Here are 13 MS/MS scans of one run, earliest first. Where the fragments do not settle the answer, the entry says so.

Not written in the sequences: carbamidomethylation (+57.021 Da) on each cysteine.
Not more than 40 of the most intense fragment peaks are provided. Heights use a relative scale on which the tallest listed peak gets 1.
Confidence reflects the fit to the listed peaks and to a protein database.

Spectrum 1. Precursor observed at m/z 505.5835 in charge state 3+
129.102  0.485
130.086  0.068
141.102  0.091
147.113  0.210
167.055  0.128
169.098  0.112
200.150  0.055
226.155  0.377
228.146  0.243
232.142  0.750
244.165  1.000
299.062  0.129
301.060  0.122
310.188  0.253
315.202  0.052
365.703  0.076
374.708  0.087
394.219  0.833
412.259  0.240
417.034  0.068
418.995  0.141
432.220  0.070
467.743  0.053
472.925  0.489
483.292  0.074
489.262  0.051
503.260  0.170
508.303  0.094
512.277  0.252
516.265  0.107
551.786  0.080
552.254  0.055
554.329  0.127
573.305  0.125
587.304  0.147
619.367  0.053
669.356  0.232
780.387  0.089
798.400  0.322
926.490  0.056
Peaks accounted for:
* 147.113 = y1
* 244.165 = y2
* 315.202 = y3
* 412.259 = y4
* 483.292 = y5
* 554.329 = y6
* 669.356 = y7
* 798.400 = y8
* 926.490 = y9
* 512.277 = y10++
* 228.146 = b2
* 129.102 = y1-H2O
* 130.086 = y1-NH3
* 226.155 = y2-H2O
* 780.387 = y8-H2O
* 394.219 = b4-H3PO4
* 619.367 = b6-H3PO4
* 310.188 = b6-H3PO4++
* 374.708 = b7-H3PO4++
* 432.220 = b8-H3PO4++
* 467.743 = b9-H3PO4++
* 503.260 = b10-H3PO4++
* 551.786 = b11-H3PO4++
* 587.304 = b12-H3PO4++
* 200.150 = a2
* 472.925 = precursor-H3PO4+++
* 141.102 = internal AP-CO
* 169.098 = internal AP
Peptide matches:
1. RAPS[+79.9663]PKEDAAPAPK [0.99]
Calculated mass: 1513.7290 Da; Precursor mass error: -0.2 ppm; Intensity explained: 77%; Neutral mass: 1513.729 Da

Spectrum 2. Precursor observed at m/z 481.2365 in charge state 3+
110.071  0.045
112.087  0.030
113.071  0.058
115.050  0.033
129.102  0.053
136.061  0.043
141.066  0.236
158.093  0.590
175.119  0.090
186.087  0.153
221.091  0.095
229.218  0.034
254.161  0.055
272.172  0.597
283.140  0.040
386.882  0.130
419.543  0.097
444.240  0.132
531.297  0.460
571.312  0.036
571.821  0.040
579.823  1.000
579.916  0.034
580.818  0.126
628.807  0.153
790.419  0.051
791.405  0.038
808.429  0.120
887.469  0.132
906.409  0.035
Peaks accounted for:
* 175.119 = y1
* 272.172 = y2
* 906.409 = y8
* 628.807 = y11++
* 419.543 = y11+++
* 186.087 = b2
* 283.140 = b3
* 254.161 = y2-H2O
* 808.429 = y8-H3PO4
* 531.297 = y10-H3PO4++
* 579.823 = y11-H3PO4++
* 158.093 = a2
* 112.087 = imm(R-NH3)
Peptide matches:
1. NAPPRPPTTAS[+79.9663]PR [0.85]
Calculated mass: 1440.6875 Da; Precursor mass error: +0.1 ppm; Intensity explained: 72%; Neutral mass: 1440.688 Da

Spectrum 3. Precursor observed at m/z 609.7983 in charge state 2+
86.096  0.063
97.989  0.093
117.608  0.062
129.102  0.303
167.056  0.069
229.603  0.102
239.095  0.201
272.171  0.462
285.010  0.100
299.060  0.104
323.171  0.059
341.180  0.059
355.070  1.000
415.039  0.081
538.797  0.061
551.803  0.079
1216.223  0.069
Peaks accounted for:
* 272.171 = y2
* 341.180 = b3
* 323.171 = b3-H2O
* 86.096 = imm(L/I)
Peptide matches:
1. KPDPQLTS[+79.9663]PR [0.60]
Neutral mass: 1217.582 Da

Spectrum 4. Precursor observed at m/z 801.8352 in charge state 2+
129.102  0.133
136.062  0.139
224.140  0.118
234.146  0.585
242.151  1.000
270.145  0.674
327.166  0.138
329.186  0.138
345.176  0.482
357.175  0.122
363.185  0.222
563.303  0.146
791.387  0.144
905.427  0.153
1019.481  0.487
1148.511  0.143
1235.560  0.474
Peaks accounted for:
* 234.146 = y2
* 363.185 = y3
* 563.303 = y5
* 791.387 = y7
* 905.427 = y8
* 1019.481 = y9
* 1148.511 = y10
* 1235.560 = y11
* 129.102 = y1-H2O
* 345.176 = y3-H2O
* 270.145 = b3-H3PO4
* 357.175 = b4-H3PO4
Peptide matches:
1. SS[+79.9663]ISENNNNSIESK [0.65]
2. S[+79.9663]SISENNNNSIESK [0.35]
Neutral mass: 1601.656 Da

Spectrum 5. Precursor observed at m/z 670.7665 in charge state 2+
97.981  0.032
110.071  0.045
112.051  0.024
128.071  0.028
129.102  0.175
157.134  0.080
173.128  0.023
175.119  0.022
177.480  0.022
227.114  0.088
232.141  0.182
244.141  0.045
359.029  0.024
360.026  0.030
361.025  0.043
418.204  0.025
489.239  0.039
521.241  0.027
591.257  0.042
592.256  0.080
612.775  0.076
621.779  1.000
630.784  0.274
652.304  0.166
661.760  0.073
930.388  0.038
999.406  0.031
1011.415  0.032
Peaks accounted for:
* 175.119 = y1
* 232.141 = y2
* 418.204 = y4
* 489.239 = y5
* 652.304 = y6
* 930.388 = y8
* 244.141 = b2
* 999.406 = y9-H3PO4
* 227.114 = b2-NH3
* 591.257 = b5-H3PO4
* 1011.415 = b9-H3PO4
* 621.779 = precursor-H3PO4++
* 661.760 = precursor-H2O++
Peptide matches:
1. SRS[+79.9663]YDYAGEGR [0.98]
Calculated mass: 1339.5194 Da; Precursor mass error: -0.7 ppm; Intensity explained: 64%; Neutral mass: 1339.518 Da

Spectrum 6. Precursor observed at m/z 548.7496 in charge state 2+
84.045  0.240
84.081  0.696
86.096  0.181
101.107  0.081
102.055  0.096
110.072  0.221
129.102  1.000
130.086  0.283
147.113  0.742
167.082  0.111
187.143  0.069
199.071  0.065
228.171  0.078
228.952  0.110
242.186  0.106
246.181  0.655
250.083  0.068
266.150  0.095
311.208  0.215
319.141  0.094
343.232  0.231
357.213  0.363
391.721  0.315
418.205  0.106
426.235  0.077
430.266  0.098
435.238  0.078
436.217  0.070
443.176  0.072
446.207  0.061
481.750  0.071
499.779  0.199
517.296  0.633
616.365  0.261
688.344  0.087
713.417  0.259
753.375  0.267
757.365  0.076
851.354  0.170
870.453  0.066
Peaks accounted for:
* 147.113 = y1
* 246.181 = y2
* 343.232 = y3
* 430.266 = y4
* 517.296 = y5
* 616.365 = y6
* 713.417 = y7
* 357.213 = y7++
* 129.102 = y1-H2O
* 130.086 = y1-NH3
* 228.171 = y2-H2O
* 391.721 = y8-H3PO4++
* 435.238 = y9-H3PO4++
* 199.071 = b2-H2O
* 102.055 = a1
* 84.045 = imm(E-H2O)
* 84.081 = imm(K-NH3)
* 101.107 = imm(K)
Peptide matches:
1. ESS[+79.9663]PVSSPVK [0.90]
2. ES[+79.9663]SPVSSPVK [0.05]
Calculated mass: 1095.4849 Da; Precursor mass error: -0.2 ppm; Intensity explained: 70%; Neutral mass: 1095.485 Da

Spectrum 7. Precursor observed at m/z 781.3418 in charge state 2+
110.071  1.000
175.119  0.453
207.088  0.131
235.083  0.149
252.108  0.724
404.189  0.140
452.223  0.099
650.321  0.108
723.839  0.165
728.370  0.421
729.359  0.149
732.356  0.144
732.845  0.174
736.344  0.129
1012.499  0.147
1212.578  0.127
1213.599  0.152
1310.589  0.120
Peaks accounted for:
* 175.119 = y1
* 404.189 = y3
* 728.370 = y6
* 1310.589 = y12
* 252.108 = b2
* 452.223 = b4
* 1012.499 = y10-H3PO4
* 1212.578 = y12-H3PO4
* 235.083 = b2-NH3
* 736.344 = b8-H3PO4
* 732.356 = precursor-H3PO4++
* 110.071 = imm(H)
Peptide matches:
1. HNSISAGS[+79.9663]PLNNDR [0.70]
2. HNSIS[+79.9663]AGSPLNNDR [0.20]
Neutral mass: 1560.669 Da

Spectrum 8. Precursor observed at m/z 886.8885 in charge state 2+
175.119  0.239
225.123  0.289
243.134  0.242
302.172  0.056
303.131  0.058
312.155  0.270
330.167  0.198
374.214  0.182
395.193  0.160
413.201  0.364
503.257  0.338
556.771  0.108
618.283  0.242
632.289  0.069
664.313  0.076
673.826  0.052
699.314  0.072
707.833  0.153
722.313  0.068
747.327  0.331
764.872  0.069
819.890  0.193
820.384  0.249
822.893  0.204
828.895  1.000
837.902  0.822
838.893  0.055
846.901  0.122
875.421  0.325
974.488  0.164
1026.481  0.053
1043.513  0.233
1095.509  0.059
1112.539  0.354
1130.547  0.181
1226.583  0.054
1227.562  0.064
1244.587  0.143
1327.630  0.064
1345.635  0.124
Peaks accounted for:
* 175.119 = y1
* 374.214 = y3
* 503.257 = y4
* 618.283 = y5
* 747.327 = y6
* 875.421 = y7
* 974.488 = y8
* 722.313 = y12++
* 243.134 = b2
* 330.167 = b3
* 632.289 = b6
* 1043.513 = y9-H3PO4
* 1130.547 = y10-H3PO4
* 1244.587 = y11-H3PO4
* 1345.635 = y12-H3PO4
* 225.123 = b2-H2O
* 312.155 = b3-H2O
* 413.201 = b4-H2O
* 302.172 = a3
* 837.902 = precursor-H3PO4++
* 303.131 = internal STN
Peptide matches:
1. [+42.0106]-SLSTNSS[+79.9663]VKEDEAQR [0.99]
Calculated mass: 1771.7626 Da; Precursor mass error: -0.1 ppm; Intensity explained: 61%; Neutral mass: 1771.762 Da

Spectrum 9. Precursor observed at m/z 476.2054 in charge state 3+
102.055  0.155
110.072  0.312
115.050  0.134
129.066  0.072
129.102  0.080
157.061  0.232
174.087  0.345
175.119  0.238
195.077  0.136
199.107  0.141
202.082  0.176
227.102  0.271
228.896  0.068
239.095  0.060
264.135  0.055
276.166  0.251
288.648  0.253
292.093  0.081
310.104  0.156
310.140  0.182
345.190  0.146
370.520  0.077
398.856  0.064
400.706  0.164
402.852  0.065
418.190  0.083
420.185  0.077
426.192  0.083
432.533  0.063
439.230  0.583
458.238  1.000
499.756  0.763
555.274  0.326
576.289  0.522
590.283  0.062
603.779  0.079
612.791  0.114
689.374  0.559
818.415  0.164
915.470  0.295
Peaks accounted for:
* 175.119 = y1
* 276.166 = y2
* 439.230 = y3
* 576.289 = y4
* 288.648 = y4++
* 689.374 = y5
* 345.190 = y5++
* 818.415 = y6
* 915.470 = y7
* 458.238 = y7++
* 202.082 = b2
* 400.706 = y6-H2O++
* 499.756 = y8-H3PO4++
* 174.087 = a2
* 199.107 = internal PE-CO
* 227.102 = internal PE
* 102.055 = imm(E)
* 110.072 = imm(H)
Peptide matches:
1. NSET[+79.9663]PELHYTR [0.99]
Calculated mass: 1425.5926 Da; Precursor mass error: +1.3 ppm; Intensity explained: 73%; Neutral mass: 1425.594 Da

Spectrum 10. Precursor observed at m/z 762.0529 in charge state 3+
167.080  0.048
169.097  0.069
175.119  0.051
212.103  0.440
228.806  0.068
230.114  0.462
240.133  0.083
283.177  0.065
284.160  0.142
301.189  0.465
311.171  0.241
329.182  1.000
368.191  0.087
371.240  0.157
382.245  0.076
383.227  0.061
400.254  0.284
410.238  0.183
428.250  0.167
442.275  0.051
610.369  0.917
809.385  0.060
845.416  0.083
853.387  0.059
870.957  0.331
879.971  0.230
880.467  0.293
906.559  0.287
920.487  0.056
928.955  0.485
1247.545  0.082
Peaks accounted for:
* 175.119 = y1
* 371.240 = y3
* 442.275 = y4
* 610.369 = y6
* 906.559 = y9
* 809.385 = y17++
* 928.955 = y20++
* 230.114 = b3
* 329.182 = b4
* 428.250 = b5
* 879.971 = y20-H3PO4++
* 212.103 = b3-H2O
* 311.171 = b4-H2O
* 410.238 = b5-H2O
* 301.189 = a4
* 400.254 = a5
* 169.097 = internal PA
* 240.133 = internal PAA
* 368.191 = internal PAAGA
* 880.467 = y20-H3PO4++ iso1
Peptide matches:
1. GTAVVPAAGASQGGSS[+79.9663]PAKPAAPVR [0.65]
2. GTAVVPAAGASQGGS[+79.9663]SPAKPAAPVR [0.15]
3. GTAVVPAAGAS[+79.9663]QGGSSPAKPAAPVR [0.10]
Neutral mass: 2283.137 Da

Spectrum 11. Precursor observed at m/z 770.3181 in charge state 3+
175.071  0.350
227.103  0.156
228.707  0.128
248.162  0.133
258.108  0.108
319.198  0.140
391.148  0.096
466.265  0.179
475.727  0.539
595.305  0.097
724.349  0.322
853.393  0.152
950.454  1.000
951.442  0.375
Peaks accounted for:
* 248.162 = y2
* 319.198 = y3
* 466.265 = y4
* 595.305 = y5
* 724.349 = y6
* 853.393 = y7
* 950.454 = y8
* 475.727 = y8++
* 175.071 = b2
* 391.148 = b4
* 258.108 = b3-H2O
* 227.103 = internal EP
Peptide matches:
1. SSTDLNKSS[+79.9663]DDEPEEEFATK [0.45]
2. SSTDLNKS[+79.9663]SDDEPEEEFATK [0.40]
Neutral mass: 2307.932 Da

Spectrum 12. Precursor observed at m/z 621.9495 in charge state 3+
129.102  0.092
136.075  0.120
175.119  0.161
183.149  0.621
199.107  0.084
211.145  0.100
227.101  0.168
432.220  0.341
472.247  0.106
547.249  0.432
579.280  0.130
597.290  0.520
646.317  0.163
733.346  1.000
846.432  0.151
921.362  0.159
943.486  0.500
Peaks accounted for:
* 175.119 = y1
* 432.220 = y3
* 547.249 = y4
* 646.317 = y5
* 733.346 = y6
* 846.432 = y7
* 943.486 = y8
* 472.247 = y8++
* 921.362 = b8
* 597.290 = b6-H3PO4
* 183.149 = internal PL-CO
* 199.107 = internal PE-CO
* 211.145 = internal PL
* 227.101 = internal PE
Peptide matches:
1. VPESTT[+79.9663]PEPLSVDQER [0.60]
2. VPEST[+79.9663]TPEPLSVDQER [0.20]
3. VPES[+79.9663]TTPEPLSVDQER [0.15]
Neutral mass: 1862.827 Da

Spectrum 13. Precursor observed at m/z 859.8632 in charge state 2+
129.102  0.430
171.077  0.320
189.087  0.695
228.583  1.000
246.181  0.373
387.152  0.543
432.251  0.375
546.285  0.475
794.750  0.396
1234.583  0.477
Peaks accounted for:
* 246.181 = y2
* 432.251 = y4
* 546.285 = y5
* 1234.583 = y11
* 189.087 = b2
* 129.102 = y1-H2O
* 171.077 = b2-H2O
* 387.152 = b4-H3PO4
Peptide matches:
1. STDT[+79.9663]PDDTFLNADVK [0.65]
2. S[+79.9663]TDTPDDTFLNADVK [0.15]
3. ST[+79.9663]DTPDDTFLNADVK [0.10]
Neutral mass: 1717.712 Da

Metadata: Species: Caenorhabditis elegans. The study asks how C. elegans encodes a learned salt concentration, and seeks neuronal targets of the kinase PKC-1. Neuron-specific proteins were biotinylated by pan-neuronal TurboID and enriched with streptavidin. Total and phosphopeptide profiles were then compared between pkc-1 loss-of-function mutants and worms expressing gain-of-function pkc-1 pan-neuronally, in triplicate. Sample details: material: whole animals, neuronal proteins labelled by TurboID; genotype: pkc-1(nj3) loss of function; pan-neuronal TurboID; time: young adult; extract: streptavidin-enriched proteins, phosphopeptides. Enzyme used for proteolysis: trypsin. The measurements used Q Exactive HF as the mass spectrometer and HCD for fragmentation.